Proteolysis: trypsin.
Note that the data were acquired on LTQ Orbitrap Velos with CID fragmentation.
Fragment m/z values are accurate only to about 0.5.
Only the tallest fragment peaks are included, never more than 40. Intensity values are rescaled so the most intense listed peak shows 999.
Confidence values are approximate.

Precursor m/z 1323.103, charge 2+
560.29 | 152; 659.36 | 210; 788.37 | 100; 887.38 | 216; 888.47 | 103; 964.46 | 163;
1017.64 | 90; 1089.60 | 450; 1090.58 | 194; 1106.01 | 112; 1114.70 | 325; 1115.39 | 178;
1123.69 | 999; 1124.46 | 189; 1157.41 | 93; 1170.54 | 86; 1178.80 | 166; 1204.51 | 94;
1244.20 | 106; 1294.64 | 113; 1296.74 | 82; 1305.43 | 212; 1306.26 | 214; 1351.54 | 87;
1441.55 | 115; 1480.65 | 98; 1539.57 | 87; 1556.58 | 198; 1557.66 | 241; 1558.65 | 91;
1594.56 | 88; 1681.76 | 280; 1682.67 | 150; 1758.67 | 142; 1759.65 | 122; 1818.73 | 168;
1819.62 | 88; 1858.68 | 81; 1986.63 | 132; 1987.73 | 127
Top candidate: GTLQPDNTHSNEFDSDVEVGDLQK
Estimated confidence: very strong, 99%
PTMs: none
Elemental formula: C110H169N31O45
Calculated mass: 2644.1889 Da
Backbone bonds with an ion: 14 of 23
Precursor neutral mass: 2644.191 Da
Marked peaks: [(560.29, "y5"), (659.36, "y6"), (788.37, "y7"), (887.38, "y8"), (888.47, "y8 isotope"), (964.46, "b9"), (1017.64, "y18++"), (1089.60, "y10"), (1090.58, "y10 isotope"), (1114.70, "y20-H2O++"), (1123.69, "y20++"), (1204.51, "y11"), (1244.20, "y22++"), (1294.64, "y23++ or b12"), (1351.54, "y12"), (1441.55, "b13"), (1480.65, "y13"), (1539.57, "b14-NH3"), (1556.58, "b14"), (1594.56, "y14"), (1681.76, "y15"), (1682.67, "y15 isotope"), (1758.67, "b16"), (1759.65, "b16 isotope"), (1818.73, "y16"), (1819.62, "y16 isotope")]